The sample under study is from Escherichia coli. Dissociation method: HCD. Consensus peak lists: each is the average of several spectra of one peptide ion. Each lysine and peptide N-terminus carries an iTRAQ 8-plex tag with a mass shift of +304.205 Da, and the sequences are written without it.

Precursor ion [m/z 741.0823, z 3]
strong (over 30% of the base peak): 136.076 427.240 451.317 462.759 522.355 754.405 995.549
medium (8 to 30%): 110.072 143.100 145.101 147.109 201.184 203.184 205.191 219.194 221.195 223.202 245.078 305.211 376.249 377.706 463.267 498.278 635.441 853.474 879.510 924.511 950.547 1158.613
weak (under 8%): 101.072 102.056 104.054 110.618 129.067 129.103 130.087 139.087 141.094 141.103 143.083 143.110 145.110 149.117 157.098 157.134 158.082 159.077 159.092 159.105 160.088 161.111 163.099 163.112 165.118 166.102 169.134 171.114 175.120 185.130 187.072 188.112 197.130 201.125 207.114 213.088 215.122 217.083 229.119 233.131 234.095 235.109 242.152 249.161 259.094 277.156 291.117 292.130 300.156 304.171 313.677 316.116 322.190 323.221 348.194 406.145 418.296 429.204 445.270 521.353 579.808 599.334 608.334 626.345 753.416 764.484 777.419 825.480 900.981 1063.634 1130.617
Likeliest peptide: ASYQVAAYLADEIAK
Confidence in the match: 99%
Calculated monoisotopic mass: 2220.2252 Da
Share of listed intensity explained: 55%
Order not shown by the fragments: S2-Y3
Assignments: 451.317 [y1] | 522.355 [y2] | 635.441 [y3] | 764.484 [y4] | 879.510 [y5] | 950.547 [y6] | 1063.634 [y7] | 376.249 [b1] | 626.345 [b3] | 754.405 [b4] | 853.474 [b5] | 924.511 [b6] | 995.549 [b7] | 1158.613 [b8] | 445.270 [b2-H2O] | 608.334 [b3-H2O] | 825.480 [a5] | 1130.617 [a8] | 143.083 [int AA] | 157.134 [int LA-CO] | 159.077 [int AD-CO] | 171.114 [int VA] | 185.130 [int LA] | 187.072 [int AD] | 207.114 [int AY-CO] | 217.083 [int DE-CO] | 235.109 [int AY] | 242.152 [int VAA] | 245.078 [int DE] | 249.161 [int YL-CO] | 277.156 [int YL] | 292.130 [int YQ] | 300.156 [int LAD] | 316.116 [int ADE] | 348.194 [int AYL] | 429.204 [int LADE] | 101.072 [imm(Q)] | 102.056 [imm(E)] | 136.076 [imm(Y)] | 305.211 [tag ion]